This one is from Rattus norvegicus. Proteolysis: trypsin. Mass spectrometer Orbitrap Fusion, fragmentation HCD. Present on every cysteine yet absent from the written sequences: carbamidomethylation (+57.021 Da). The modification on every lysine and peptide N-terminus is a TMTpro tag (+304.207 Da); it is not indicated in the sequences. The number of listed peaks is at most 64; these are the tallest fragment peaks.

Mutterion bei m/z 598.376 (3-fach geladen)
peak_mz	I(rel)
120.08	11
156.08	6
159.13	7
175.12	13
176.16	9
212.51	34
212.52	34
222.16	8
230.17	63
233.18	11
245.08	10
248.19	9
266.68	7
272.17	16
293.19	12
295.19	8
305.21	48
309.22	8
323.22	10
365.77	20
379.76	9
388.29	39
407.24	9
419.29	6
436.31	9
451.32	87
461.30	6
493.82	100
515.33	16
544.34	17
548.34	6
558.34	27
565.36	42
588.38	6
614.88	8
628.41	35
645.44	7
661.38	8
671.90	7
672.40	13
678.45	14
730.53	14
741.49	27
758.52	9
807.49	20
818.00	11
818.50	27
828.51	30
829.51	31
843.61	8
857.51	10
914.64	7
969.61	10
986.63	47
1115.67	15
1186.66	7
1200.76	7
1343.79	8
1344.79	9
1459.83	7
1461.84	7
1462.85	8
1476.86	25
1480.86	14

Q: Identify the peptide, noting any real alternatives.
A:
#1 RALLIDELNK (99%)

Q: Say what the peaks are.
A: y1 451.32, y2 565.36, y3 678.45, y4 807.49, b2 2+ 266.68, b3 645.44, b3 2+ 323.22, b4 758.52, b4 2+ 379.76, b5 2+ 436.31, b6 986.63, b6 2+ 493.82, b7 1115.67, b7 2+ 558.34, b8 2+ 614.88, b9 2+ 671.90, y2-NH3 548.34, b2-NH3 515.33, b3-NH3 628.41, b4-NH3 741.49, b6-NH3 969.61, a4 730.53, int. DE 245.08, cleaved tag 305.21

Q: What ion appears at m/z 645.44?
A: m/z 645.44: b3, the first 3 residues (RAL), charge 1+.